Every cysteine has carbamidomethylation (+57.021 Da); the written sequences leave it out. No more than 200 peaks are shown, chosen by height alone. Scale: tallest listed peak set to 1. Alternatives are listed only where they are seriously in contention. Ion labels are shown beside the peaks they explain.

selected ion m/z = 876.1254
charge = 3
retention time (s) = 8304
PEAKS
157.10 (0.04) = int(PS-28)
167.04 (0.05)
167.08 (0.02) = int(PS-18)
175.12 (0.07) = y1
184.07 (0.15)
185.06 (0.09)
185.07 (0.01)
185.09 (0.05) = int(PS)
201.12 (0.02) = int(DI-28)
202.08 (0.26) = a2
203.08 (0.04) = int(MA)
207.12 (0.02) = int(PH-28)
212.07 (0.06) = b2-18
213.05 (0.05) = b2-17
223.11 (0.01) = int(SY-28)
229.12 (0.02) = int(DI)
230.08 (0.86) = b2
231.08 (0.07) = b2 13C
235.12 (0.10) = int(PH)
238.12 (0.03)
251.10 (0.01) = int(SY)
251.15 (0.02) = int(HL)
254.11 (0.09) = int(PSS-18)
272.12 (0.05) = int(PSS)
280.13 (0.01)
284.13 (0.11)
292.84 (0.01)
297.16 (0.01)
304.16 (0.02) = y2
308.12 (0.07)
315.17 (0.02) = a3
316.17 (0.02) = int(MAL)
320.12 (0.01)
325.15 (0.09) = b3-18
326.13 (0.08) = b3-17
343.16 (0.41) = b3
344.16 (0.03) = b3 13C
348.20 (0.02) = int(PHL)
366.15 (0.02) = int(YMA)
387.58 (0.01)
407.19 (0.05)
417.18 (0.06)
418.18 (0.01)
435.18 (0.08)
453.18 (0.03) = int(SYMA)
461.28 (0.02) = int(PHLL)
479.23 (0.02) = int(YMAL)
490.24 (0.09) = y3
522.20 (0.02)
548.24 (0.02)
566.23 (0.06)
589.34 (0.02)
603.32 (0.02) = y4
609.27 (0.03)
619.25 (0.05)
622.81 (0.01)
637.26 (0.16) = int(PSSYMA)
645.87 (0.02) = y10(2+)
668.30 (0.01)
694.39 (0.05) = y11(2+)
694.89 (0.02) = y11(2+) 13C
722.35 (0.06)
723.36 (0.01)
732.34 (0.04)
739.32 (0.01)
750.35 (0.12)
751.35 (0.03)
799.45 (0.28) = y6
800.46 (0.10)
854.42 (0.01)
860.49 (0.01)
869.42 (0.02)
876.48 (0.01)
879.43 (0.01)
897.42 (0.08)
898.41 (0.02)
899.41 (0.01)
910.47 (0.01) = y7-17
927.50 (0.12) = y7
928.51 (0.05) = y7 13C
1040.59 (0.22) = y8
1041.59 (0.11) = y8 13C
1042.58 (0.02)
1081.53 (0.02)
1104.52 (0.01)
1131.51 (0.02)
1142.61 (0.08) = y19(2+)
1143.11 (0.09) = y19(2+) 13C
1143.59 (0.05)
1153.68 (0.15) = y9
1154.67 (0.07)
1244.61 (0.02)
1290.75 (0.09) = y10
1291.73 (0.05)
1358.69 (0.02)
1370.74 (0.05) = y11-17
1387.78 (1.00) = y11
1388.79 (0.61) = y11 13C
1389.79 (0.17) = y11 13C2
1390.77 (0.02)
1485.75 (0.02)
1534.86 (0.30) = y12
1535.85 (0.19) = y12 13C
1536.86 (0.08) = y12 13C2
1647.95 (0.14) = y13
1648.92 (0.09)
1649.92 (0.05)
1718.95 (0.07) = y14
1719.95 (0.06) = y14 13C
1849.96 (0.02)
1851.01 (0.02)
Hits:
  NDIPSSYMALFPHLLQPVLWER - 0.99
Modified residues: none; Elemental formula: C123H184N30O32S; Calculated mass: 2625.3414 Da; Precursor error: +4.9 ppm; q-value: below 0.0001; Source protein: Exportin-2 (CSE1L, P55060); Position in protein: 676-697; Order taken from the database: N1-D2, P4-M8, P17-V18

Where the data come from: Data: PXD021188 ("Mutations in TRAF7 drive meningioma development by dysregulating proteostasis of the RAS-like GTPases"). This one is from Homo sapiens. Digest: trypsin. Instrument for these spectra: Q Exactive HF.